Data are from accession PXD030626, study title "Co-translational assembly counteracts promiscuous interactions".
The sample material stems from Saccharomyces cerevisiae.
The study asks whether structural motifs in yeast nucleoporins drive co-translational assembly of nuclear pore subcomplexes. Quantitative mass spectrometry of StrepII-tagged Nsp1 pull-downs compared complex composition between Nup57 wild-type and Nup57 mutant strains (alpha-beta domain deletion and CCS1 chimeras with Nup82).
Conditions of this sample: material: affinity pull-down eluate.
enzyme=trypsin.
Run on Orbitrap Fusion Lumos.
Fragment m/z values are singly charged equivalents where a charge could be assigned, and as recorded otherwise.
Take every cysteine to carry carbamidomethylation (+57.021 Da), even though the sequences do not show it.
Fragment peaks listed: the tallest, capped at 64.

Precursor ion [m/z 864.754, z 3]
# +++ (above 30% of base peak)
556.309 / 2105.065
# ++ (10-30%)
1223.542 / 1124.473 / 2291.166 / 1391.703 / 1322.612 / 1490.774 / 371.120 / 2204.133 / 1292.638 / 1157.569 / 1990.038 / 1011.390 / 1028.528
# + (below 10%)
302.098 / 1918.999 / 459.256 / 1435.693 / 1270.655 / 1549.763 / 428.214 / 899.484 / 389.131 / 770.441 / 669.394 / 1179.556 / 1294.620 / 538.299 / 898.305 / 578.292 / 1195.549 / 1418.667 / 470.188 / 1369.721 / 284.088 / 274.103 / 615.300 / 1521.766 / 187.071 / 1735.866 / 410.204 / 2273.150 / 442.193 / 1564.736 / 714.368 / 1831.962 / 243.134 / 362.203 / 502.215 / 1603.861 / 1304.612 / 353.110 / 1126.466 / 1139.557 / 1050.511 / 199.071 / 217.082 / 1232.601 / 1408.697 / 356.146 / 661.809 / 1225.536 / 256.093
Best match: DGESVDASDLLVVLEEETLPPSQK with a sodium ion in place of a proton (+21.982 Da); the site is not settled
Conf.: high
Protein match: Pyruvate carboxylase 2 (PYC2, P32327)
Position in protein: 1156-1179
Assignments: 362.203: y3 | 459.256: y4 | 556.309: y5 | 669.394: y6 | 770.441: y7 | 899.484: y8 | 1028.528: y9 | 1157.569: y10 | 1270.655: y11 | 1369.721: y12 | 1831.962: y16 | 1918.999: y17 | 1990.038: y18 | 2105.065: y19 | 2204.133: y20 | 2291.166: y21 | 302.098: b3 | 389.131: b4 | 898.305: b9 | 1011.390: b10 | 1124.473: b11 | 1223.542: b12 | 1322.612: b13 | 1435.693: b14 | 1564.736: b15 | 538.299: y5-H2O | 1139.557: y10-H2O | 2273.150: y21-H2O | 284.088: b3-H2O | 371.120: b4-H2O | 470.188: b5-H2O | 274.103: a3 | 1195.549: a12 | 1294.620: a13 | 187.071: internal-GE | 199.071: internal-ES-H2O | 217.082: internal-ES | 243.134: internal-LE | 410.204: internal-PPSQ